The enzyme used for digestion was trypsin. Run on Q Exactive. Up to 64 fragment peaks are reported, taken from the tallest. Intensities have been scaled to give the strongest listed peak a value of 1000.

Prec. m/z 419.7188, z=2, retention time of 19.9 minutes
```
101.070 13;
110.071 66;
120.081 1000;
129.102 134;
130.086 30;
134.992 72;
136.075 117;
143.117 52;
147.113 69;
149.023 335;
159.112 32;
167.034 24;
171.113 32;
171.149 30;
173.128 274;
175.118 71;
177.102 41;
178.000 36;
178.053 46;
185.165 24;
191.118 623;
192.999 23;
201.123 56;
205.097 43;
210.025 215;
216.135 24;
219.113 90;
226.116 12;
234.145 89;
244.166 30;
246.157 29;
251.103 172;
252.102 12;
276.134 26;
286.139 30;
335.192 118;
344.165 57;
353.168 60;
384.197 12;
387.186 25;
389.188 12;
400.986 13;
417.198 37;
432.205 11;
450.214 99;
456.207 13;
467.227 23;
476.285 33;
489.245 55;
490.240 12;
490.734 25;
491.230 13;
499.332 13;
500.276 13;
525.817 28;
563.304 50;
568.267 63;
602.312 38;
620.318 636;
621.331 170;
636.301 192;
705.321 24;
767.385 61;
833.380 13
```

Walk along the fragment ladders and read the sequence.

Neutral mass 837.423 Da (precursor m/z 419.7188, 2+).

y-ion series, C-terminus onward, starting at 19.018 (water plus a proton):
y1 147.113: +128.095 = K
y2 234.145: +87.032 = S
y3 335.192: +101.047 = T
y5 563.304: +228.112 = a gap that fits D + L/I, or E + V, or M + P (order open)
y6 620.318: +57.014 = G
y7 767.385: +147.067 = F
From the last y ion to the intact peptide (MH+): 71.05 = A

b series, reading in from the N-terminus, initial value a proton (1.007):
b2 219.113: +218.106 = a gap that fits A + F (order open)
b3 276.134: +57.021 = G

Putting the steps together: AFG[228.112]TSK. This is not a full sequence.

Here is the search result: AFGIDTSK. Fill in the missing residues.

ID accounts for the 228.112 gap (calc. 228.111).
Its calculated mass is 837.423 Da, and the precursor gives 837.423.

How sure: 99%
Ion assignments: 147.113 [y1] | 234.145 [y2] | 335.192 [y3] | 563.304 [y5] | 620.318 [y6] | 767.385 [y7] | 384.197 [y7^2+] | 219.113 [b2] | 276.134 [b3] | 129.102 [y1-18] | 130.086 [y1-17] | 216.135 [y2-18] | 432.205 [y4-18] | 602.312 [y6-18] | 191.118 [a2] | 143.117 [GI-28 internal] | 171.113 [GI internal] | 177.102 [FG-28 internal] | 205.097 [FG internal] | 286.139 [GID internal] | 387.186 [GIDT internal] | 417.198 [IDTS internal] | 120.081 [Imm-F]